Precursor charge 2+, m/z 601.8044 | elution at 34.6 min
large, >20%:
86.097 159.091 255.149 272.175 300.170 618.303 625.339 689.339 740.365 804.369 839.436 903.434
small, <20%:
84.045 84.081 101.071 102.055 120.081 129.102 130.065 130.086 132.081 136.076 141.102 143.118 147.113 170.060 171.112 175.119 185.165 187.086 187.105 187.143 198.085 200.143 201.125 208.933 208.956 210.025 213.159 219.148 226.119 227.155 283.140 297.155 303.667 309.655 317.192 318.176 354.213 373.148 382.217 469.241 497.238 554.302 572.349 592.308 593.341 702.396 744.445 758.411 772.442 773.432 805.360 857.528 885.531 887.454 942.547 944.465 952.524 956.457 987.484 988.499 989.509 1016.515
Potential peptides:
1. WIVDAPM[Oxidation]QAR (prob. 99%)
Molecular formula: C53H83N15O15S
Error: +2.4 ppm
Matched intensity: 62%
Cleavages seen: 6 of 9
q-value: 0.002
Measured neutral mass: 1201.594 Da
Order taken from the database: P6-A9
Assigned peaks: {"a(2)": 272.175, "y(8)-CH4SO": 839.436, "y(8)": 903.434, "y(6)": 689.339, "Imm-L/I": 86.097, "b(2)": 300.170, "y(5)": 618.303, "y(6)-CH4SO": 625.339, "y(7)": 804.369, "Imm-W": 159.091, "y(7)-CH4SO": 740.365, "y(5)-CH4SO": 554.302, "int(IV-CO)": 185.165, "y(1)": 175.119, "int(IV)": 213.159, "y(9)": 1016.515, "y(5)++": 309.655, "y(9)-CH4SO": 952.524, "Imm-Q-NH3": 84.045, "Imm-Q": 101.071}

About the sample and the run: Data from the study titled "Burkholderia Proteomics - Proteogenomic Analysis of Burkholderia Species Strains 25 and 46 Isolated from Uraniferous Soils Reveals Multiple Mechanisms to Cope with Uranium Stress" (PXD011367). The sample was sourced from Burkholderia sp. H5.7(2011). Experimental condition: strain: SRS-46; genome: SAMN08567954; material: cells; treatment: untreated (no uranium); dose: 0 µM uranium; time: 1 day; medium: 4 M medium with 0.04% yeast extract. Digested with trypsin. The instrument was Q Exactive.